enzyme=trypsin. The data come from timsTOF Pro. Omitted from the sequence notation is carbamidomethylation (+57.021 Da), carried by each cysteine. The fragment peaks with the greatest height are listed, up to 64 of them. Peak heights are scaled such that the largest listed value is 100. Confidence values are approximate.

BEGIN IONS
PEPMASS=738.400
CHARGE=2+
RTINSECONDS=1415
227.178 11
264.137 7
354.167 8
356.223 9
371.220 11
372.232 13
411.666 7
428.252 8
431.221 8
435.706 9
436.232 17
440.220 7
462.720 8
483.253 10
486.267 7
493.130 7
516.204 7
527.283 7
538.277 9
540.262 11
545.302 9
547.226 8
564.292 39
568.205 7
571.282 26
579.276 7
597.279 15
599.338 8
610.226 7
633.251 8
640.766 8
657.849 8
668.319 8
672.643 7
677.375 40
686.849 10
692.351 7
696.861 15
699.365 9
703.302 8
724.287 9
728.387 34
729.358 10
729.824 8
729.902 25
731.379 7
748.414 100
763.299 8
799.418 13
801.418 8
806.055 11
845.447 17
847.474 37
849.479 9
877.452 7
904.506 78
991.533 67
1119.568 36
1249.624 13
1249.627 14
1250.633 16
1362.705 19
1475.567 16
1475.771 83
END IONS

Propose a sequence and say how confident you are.
LLEESGVAIQNFR - 0.99

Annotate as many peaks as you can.
227.18 b2, 356.22 b3, 436.23 y3, 564.29 y4, 677.38 y5, 728.39 b7, 731.38 y6-NH3, 748.41 y6, 799.42 b8, 847.47 y7, 904.51 y8, 991.53 y9, 1249.62 y11, 1250.63 y11+i, 1362.71 y12

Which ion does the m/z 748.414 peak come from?
m/z 748.414 is assigned as y6, that is, the last 6 residues (AIQNFR), charge 1+.

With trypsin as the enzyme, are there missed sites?
No missed sites.

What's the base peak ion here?
The peak at m/z 748.414 is the ion y6, which here means the last 6 residues (AIQNFR), charge 1+.